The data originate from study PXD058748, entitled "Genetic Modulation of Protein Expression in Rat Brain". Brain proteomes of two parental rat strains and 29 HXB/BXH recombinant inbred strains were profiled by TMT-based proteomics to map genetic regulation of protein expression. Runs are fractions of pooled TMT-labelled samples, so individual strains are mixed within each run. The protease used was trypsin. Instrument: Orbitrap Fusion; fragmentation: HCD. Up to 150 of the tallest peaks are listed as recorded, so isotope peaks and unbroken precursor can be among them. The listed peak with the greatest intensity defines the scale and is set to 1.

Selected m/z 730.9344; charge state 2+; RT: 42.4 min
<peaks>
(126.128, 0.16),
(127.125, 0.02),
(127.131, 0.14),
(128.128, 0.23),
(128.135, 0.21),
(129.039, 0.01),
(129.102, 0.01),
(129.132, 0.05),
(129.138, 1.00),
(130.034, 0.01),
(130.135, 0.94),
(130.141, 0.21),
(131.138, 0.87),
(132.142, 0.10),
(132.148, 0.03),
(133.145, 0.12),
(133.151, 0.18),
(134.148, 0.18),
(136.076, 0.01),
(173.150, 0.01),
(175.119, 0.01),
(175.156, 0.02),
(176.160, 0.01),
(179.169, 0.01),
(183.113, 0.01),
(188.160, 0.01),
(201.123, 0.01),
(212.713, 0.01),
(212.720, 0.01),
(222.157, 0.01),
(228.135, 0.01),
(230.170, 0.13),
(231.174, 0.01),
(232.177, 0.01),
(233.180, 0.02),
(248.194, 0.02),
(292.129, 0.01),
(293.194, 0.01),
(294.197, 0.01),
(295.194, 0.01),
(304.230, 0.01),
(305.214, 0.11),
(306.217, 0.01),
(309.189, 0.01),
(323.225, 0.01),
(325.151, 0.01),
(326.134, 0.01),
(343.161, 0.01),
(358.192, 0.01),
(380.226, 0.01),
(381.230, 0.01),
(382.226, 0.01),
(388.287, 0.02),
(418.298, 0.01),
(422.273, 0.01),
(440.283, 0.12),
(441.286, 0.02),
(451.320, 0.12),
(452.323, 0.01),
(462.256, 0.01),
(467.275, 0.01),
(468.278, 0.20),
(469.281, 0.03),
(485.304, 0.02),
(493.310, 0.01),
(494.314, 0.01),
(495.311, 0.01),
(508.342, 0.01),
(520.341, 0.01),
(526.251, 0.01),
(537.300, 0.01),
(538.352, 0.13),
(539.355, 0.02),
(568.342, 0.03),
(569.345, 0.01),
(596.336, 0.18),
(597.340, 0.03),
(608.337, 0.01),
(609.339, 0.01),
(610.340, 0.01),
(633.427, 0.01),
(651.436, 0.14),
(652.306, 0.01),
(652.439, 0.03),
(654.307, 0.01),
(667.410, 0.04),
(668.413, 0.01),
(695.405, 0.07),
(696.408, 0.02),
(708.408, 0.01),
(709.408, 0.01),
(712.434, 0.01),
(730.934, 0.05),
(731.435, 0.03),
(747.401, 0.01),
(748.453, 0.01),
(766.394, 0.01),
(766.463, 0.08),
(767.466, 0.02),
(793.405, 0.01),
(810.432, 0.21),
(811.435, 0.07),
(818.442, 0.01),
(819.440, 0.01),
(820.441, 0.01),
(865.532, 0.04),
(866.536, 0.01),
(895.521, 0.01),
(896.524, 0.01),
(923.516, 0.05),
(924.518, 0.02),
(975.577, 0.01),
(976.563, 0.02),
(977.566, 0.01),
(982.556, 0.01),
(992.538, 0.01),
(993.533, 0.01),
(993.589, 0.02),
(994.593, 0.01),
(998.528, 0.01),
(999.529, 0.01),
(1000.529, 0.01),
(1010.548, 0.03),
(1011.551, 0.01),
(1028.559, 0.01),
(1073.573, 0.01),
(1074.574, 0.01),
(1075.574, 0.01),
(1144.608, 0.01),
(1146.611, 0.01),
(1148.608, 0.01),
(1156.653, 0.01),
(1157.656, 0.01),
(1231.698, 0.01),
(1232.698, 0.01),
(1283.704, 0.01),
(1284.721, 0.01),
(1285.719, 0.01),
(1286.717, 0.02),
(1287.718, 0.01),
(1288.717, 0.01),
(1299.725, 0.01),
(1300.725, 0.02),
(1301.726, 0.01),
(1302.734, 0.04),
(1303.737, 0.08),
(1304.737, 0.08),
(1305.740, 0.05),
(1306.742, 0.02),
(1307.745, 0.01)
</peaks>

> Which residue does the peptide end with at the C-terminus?
Lysine (K).

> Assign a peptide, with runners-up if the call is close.
[TMTpro]-YQVDLSK[TMTpro]
Posterior probability: 99%

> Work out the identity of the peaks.
y_1 451.320; y_2 538.352; y_3 651.436; y_4 766.463; y_5 865.532; y_6 993.589; b_1 468.278; b_2 596.336; b_3 695.405; b_4 810.432; b_5 923.516; b_6 1010.548; y_2-H2O 520.341; y_3-H2O 633.427; y_4-H2O 748.453; y_6-H2O 975.577; y_6-NH3 976.563; b_4-NH3 793.405; b_6-H2O 992.538; a_1 440.283; a_2 568.342; a_3 667.410; a_5 895.521; a_6 982.556; prec++ 730.934; int LS-H2O 183.113; int LS 201.123; int QV 228.135; int QVD 343.161; imm Y 136.076; cleaved tag 305.214; reporter ion 126.128; reporter ion 127.125; reporter ion 127.131; reporter ion 128.128; reporter ion 128.135; reporter ion 129.132; reporter ion 129.138; reporter ion 130.135; reporter ion 130.141; reporter ion 131.138; reporter ion 132.142; reporter ion 132.148; reporter ion 133.145; reporter ion 133.151; reporter ion 134.148; cleaved tag 13C 306.217; a_1 13C 441.286; y_1 13C 452.323; b_1 13C 469.281; y_2 13C 539.355; a_2 13C 569.345; b_2 13C 597.340; y_3 13C 652.439; a_3 13C 668.413; b_3 13C 696.408; prec++ 13C 731.435; y_4 13C 767.466; b_4 13C 811.435; y_5 13C 866.536; a_5 13C 896.524; b_5 13C 924.518; y_6-NH3 13C 977.566; b_6-H2O 13C 993.533; y_6 13C 994.593; b_6 13C 1011.551

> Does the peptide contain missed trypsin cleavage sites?
No, none.

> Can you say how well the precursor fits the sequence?
The computed m/z is 730.9339; the error is therefore +0.7 ppm.

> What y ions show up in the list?
y1, y2, y3, y4, y5 and y6.